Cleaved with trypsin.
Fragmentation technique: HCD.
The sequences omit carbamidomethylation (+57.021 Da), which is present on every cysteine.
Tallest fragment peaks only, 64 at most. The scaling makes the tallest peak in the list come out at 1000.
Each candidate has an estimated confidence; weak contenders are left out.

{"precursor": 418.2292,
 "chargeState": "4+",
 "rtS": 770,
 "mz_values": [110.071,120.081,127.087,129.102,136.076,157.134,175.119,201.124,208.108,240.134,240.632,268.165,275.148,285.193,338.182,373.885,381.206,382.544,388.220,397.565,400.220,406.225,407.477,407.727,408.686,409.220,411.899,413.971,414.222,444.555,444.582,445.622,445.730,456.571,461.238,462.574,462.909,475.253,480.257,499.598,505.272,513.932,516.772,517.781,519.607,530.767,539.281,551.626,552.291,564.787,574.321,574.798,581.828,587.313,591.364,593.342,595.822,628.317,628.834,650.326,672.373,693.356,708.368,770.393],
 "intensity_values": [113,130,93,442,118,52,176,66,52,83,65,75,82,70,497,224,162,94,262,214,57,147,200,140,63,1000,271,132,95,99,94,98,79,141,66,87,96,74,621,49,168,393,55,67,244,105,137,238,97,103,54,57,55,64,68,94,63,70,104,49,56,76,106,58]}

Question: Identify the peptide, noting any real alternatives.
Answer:
#1 [Carbamyl]-LKEKYEKDIAAYR (very strong, 99%)

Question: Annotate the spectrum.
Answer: 129.102: a1; 136.076: immonium Y; 175.119: y1; 240.632: y4(2+); 268.165: b2-NH3; 285.193: b2; 338.182: y2; 409.220: y3; 413.971: p-NH3(4+); 414.222: p-NH3(4+) 13C; 462.574: y11(3+); 462.909: y11(3+) 13C; 480.257: y4; 505.272: y12(3+); 530.767: b8-NH3(2+); 539.281: b8(2+); 564.787: y9(2+); 587.313: b9-NH3(2+); 593.342: y5; 595.822: b9(2+); 628.834: y10(2+); 693.356: y11(2+); 708.368: y6

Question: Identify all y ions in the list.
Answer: y1, y2, y3, y4, y5, y6, y9, y10, y11 and y12.